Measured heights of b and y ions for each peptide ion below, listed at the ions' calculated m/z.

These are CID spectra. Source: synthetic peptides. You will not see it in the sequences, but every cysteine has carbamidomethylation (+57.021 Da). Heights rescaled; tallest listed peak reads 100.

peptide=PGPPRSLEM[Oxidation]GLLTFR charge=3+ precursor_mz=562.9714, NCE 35
BEGIN PEAKS
175.12 ; intensité 1 [y1]
212.12 ; intensité 1 [y3(2+)]
252.13 ; intensité 1 [b3]
253.15 ; intensité 1 [b5(2+)]
268.66 ; intensité 1 [y4(2+)]
296.66 ; intensité 1 [b6(2+)]
322.19 ; intensité 5 [y2]
325.21 ; intensité 1 [y5(2+)]
349.19 ; intensité 1 [b4]
353.21 ; intensité 3 [b7(2+)]
353.72 ; intensité 3 [y6(2+)]
417.73 ; intensité 9 [b8(2+)]
423.24 ; intensité 24 [y3]
427.23 ; intensité 6 [y7(2+)]
491.24 ; intensité 19 [b9(2+)]
491.75 ; intensité 19 [y8(2+)]
519.76 ; intensité 10 [b10(2+)]
536.32 ; intensité 55 [y4]
548.30 ; intensité 3 [y9(2+)]
576.30 ; intensité 13 [b11(2+)]
592.32 ; intensité 1 [b6]
632.84 ; intensité 10 [b12(2+)]
649.40 ; intensité 7 [y5]
669.86 ; intensité 3 [y11(2+)]
683.36 ; intensité 3 [b13(2+)]
705.40 ; intensité 5 [b7]
706.42 ; intensité 25 [y6]
718.39 ; intensité 41 [y12(2+)]
756.90 ; intensité 1 [b14(2+)]
766.92 ; intensité 88 [y13(2+)]
795.43 ; intensité 100 [y14(2+)]
834.45 ; intensité 9 [b8]
853.46 ; intensité 6 [y7]
981.48 ; intensité 1 [b9]
982.50 ; intensité 2 [y8]
1038.50 ; intensité 3 [b10]
1095.59 ; intensité 1 [y9]
1151.59 ; intensité 1 [b11]
1182.62 ; intensité 1 [y10]
1264.67 ; intensité 1 [b12]
1338.72 ; intensité 1 [y11]
END PEAKS

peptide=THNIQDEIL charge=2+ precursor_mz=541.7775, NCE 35
BEGIN PEAKS
233.62 ; intensité 1 [b4(2+)]
239.11 ; intensité 1 [b2]
245.19 ; intensité 6 [y2]
297.65 ; intensité 1 [b5(2+)]
353.16 ; intensité 1 [b3]
355.17 ; intensité 1 [b6(2+)]
374.23 ; intensité 1 [y3]
419.69 ; intensité 9 [b7(2+)]
466.24 ; intensité 2 [b4]
476.23 ; intensité 100 [b8(2+)]
489.26 ; intensité 3 [y4]
491.25 ; intensité 1 [y8(2+)]
594.30 ; intensité 8 [b5]
617.31 ; intensité 2 [y5]
709.33 ; intensité 2 [b6]
730.40 ; intensité 1 [y6]
838.37 ; intensité 27 [b7]
844.44 ; intensité 1 [y7]
951.45 ; intensité 16 [b8]
END PEAKS

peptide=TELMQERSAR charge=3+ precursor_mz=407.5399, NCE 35
BEGIN PEAKS
167.10 ; intensité 1 [y3(2+)]
175.12 ; intensité 1 [y1]
231.10 ; intensité 13 [b2]
245.15 ; intensité 1 [y4(2+)]
246.16 ; intensité 1 [y2]
309.67 ; intensité 1 [y5(2+)]
333.19 ; intensité 1 [y3]
344.18 ; intensité 2 [b3]
373.70 ; intensité 3 [y6(2+)]
439.22 ; intensité 10 [y7(2+)]
444.72 ; intensité 1 [b7(2+)]
475.22 ; intensité 1 [b4]
488.23 ; intensité 1 [b8(2+)]
489.29 ; intensité 2 [y4]
495.76 ; intensité 100 [y8(2+)]
523.75 ; intensité 1 [b9(2+)]
560.28 ; intensité 7 [y9(2+)]
603.28 ; intensité 1 [b5]
732.32 ; intensité 1 [b6]
END PEAKS

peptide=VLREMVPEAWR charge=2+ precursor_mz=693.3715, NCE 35
BEGIN PEAKS
213.16 ; intensité 2 [b2]
315.18 ; intensité 1 [b5(2+)]
361.20 ; intensité 5 [y2]
369.26 ; intensité 14 [b3]
379.20 ; intensité 1 [y6(2+)]
413.24 ; intensité 1 [b7(2+)]
432.24 ; intensité 77 [y3]
477.76 ; intensité 1 [b8(2+)]
498.30 ; intensité 10 [b4]
509.24 ; intensité 1 [y8(2+)]
513.28 ; intensité 3 [b9(2+)]
561.28 ; intensité 3 [y4]
587.30 ; intensité 16 [y9(2+)]
606.32 ; intensité 4 [b10(2+)]
629.34 ; intensité 15 [b5]
643.84 ; intensité 6 [y10(2+)]
658.33 ; intensité 91 [y5]
728.41 ; intensité 59 [b6]
757.40 ; intensité 23 [y6]
825.47 ; intensité 4 [b7]
888.44 ; intensité 37 [y7]
954.51 ; intensité 100 [b8]
1017.48 ; intensité 52 [y8]
1025.54 ; intensité 41 [b9]
1173.58 ; intensité 1 [y9]
1211.62 ; intensité 31 [b10]
END PEAKS

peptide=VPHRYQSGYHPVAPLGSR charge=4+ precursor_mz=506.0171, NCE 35
BEGIN PEAKS
160.09 ; intensité 1 [y3(2+)]
164.10 ; intensité 1 [b4(3+)]
175.12 ; intensité 1 [y1]
197.13 ; intensité 15 [b2]
218.46 ; intensité 1 [b5(3+)]
245.65 ; intensité 1 [b4(2+)]
261.14 ; intensité 1 [b6(3+)]
262.15 ; intensité 1 [y2]
265.16 ; intensité 18 [y5(2+)]
290.15 ; intensité 1 [b7(3+)]
300.68 ; intensité 6 [y6(2+)]
309.16 ; intensité 1 [b8(3+)]
319.17 ; intensité 7 [y3]
327.18 ; intensité 2 [b5(2+)]
334.19 ; intensité 2 [b3]
350.21 ; intensité 1 [y7(2+)]
363.51 ; intensité 1 [b9(3+)]
385.21 ; intensité 1 [y11(3+)]
391.21 ; intensité 5 [b6(2+)]
398.74 ; intensité 100 [y8(2+)]
409.20 ; intensité 24 [b10(3+)]
414.22 ; intensité 3 [y12(3+)]
432.26 ; intensité 24 [y4]
441.55 ; intensité 18 [b11(3+)]
463.24 ; intensité 2 [b8(2+)]
467.27 ; intensité 2 [y9(2+)]
498.25 ; intensité 40 [b13(3+)]
511.26 ; intensité 1 [y14(3+)]
529.31 ; intensité 52 [y5]
530.60 ; intensité 18 [b14(3+)]
544.77 ; intensité 5 [b9(2+)]
548.80 ; intensité 1 [y10(2+)]
563.29 ; intensité 26 [y15(3+)]
577.31 ; intensité 2 [y11(2+)]
587.31 ; intensité 2 [b16(3+)]
600.35 ; intensité 88 [y6]
613.30 ; intensité 62 [b10(2+)]
616.32 ; intensité 1 [b17(3+)]
620.83 ; intensité 7 [y12(2+)]
653.35 ; intensité 2 [b5]
661.82 ; intensité 3 [b11(2+)]
684.85 ; intensité 1 [y13(2+)]
699.41 ; intensité 5 [y7]
711.36 ; intensité 7 [b12(2+)]
746.88 ; intensité 21 [b13(2+)]
766.39 ; intensité 2 [y14(2+)]
781.41 ; intensité 1 [b6]
795.40 ; intensité 1 [b14(2+)]
796.47 ; intensité 8 [y8]
868.44 ; intensité 1 [b7]
880.46 ; intensité 1 [b16(2+)]
925.46 ; intensité 1 [b8]
933.53 ; intensité 1 [y9]
961.49 ; intensité 1 [y17(2+)]
1088.53 ; intensité 3 [b9]
1225.59 ; intensité 1 [b10]
1240.64 ; intensité 1 [y12]
END PEAKS

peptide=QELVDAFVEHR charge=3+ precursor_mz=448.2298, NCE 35
BEGIN PEAKS
156.59 ; intensité 2 [y2(2+)]
175.12 ; intensité 4 [y1]
221.11 ; intensité 1 [y3(2+)]
258.11 ; intensité 3 [b2]
270.65 ; intensité 6 [y4(2+)]
312.18 ; intensité 6 [y2]
344.18 ; intensité 10 [y5(2+)]
371.19 ; intensité 4 [b3]
379.70 ; intensité 35 [y6(2+)]
437.21 ; intensité 100 [y7(2+)]
441.22 ; intensité 17 [y3]
486.75 ; intensité 60 [y8(2+)]
540.29 ; intensité 15 [y4]
543.29 ; intensité 53 [y9(2+)]
585.29 ; intensité 4 [b5]
656.33 ; intensité 2 [b6]
687.36 ; intensité 2 [y5]
758.39 ; intensité 1 [y6]
803.39 ; intensité 1 [b7]
873.42 ; intensité 1 [y7]
902.46 ; intensité 1 [b8]
END PEAKS

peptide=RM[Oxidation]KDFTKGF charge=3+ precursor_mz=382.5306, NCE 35
BEGIN PEAKS
152.58 ; intensité 1 [b2(2+)]
166.09 ; intensité 29 [y1]
176.10 ; intensité 1 [y3(2+)]
216.62 ; intensité 8 [b3(2+)]
223.11 ; intensité 21 [y2]
274.14 ; intensité 100 [b4(2+)]
300.16 ; intensité 19 [y5(2+)]
304.14 ; intensité 14 [b2]
347.67 ; intensité 25 [b5(2+)]
351.20 ; intensité 21 [y3]
357.68 ; intensité 9 [y6(2+)]
398.19 ; intensité 1 [b6(2+)]
421.72 ; intensité 10 [y7(2+)]
432.24 ; intensité 39 [b3]
452.25 ; intensité 66 [y4]
462.24 ; intensité 37 [b7(2+)]
490.75 ; intensité 29 [b8(2+)]
495.24 ; intensité 2 [y8(2+)]
547.27 ; intensité 11 [b4]
599.32 ; intensité 64 [y5]
694.33 ; intensité 1 [b5]
714.35 ; intensité 13 [y6]
795.38 ; intensité 3 [b6]
842.44 ; intensité 1 [y7]
END PEAKS